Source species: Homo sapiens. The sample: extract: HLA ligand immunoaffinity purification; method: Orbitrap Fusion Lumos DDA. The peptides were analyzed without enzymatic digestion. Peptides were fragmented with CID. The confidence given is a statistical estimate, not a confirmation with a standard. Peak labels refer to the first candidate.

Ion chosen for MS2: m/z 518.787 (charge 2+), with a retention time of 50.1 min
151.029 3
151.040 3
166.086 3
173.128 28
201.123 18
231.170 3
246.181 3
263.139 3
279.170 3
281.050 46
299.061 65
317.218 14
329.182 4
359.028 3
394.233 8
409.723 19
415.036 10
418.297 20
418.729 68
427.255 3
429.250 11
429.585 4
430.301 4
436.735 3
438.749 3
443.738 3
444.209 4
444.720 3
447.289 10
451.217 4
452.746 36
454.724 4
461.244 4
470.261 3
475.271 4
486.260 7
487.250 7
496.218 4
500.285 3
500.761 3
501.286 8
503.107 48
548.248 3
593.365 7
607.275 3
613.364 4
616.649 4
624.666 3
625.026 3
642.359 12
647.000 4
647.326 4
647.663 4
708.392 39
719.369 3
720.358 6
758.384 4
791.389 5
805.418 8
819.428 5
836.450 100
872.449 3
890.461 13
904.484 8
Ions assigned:
mz,ion
246.181,y2
317.218,y3
430.301,y4
593.365,y5
708.392,y6
836.450,y7
418.729,y7(2+)
475.271,y8(2+)
201.123,b2
329.182,b3
444.209,b4
607.275,b5
720.358,b6
791.389,b7
890.461,b8
819.428,y7-17
409.723,y7-18(2+)
872.449,b8-18
173.128,a2
Peptide matches:
- SLQDYIAVK | almost certain
Modified residues: none
Elemental formula: C47H77N11O15
Monoisotopic mass: 1035.5601 Da
Share of listed intensity explained: 46%
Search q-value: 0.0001
Source protein: Small ribosomal subunit protein uS7 (RPS5, P46782)
Protein positions: 34-42
Organism: Homo sapiens
Precursor neutral mass: 1035.559 Da